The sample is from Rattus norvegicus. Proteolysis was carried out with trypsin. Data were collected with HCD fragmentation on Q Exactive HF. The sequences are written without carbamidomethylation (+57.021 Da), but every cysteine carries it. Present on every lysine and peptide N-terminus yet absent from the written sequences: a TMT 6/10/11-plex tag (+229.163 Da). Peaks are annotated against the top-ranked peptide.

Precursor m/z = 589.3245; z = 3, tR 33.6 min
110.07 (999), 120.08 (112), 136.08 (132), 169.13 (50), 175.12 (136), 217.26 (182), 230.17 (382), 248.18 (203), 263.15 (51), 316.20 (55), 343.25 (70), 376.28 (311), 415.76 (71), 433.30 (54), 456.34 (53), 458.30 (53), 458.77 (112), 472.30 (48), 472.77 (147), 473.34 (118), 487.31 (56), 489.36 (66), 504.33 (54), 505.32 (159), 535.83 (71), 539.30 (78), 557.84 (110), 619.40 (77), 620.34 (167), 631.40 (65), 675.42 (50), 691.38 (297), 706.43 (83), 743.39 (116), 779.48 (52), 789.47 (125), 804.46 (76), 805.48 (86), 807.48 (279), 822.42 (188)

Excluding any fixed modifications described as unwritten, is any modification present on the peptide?
None.

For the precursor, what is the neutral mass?
Mass (neutral) 1764.952 Da, computed as (m/z − 1.00728) × 3.

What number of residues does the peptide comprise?
Peptide length = 11 residues.

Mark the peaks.
ion	m/z
y1	376.28
y2	505.32
y3	620.34
y4	691.38
y5	822.42
b1	343.25
b2	456.34
b3	619.40
b4	706.43
b5	807.48
b6^2+	472.77
y2-H2O	487.31
b5-H2O	789.47
imm H	110.07
imm Y	136.08
whole tag	230.17

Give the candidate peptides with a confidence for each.
LIYSTHMADEK
Reliability: 0.99

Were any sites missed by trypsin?
No missed sites.

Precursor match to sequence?
Theory gives m/z 589.3235; the error is then +1.7 ppm.

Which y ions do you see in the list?
y1, y2, y3, y4 and y5.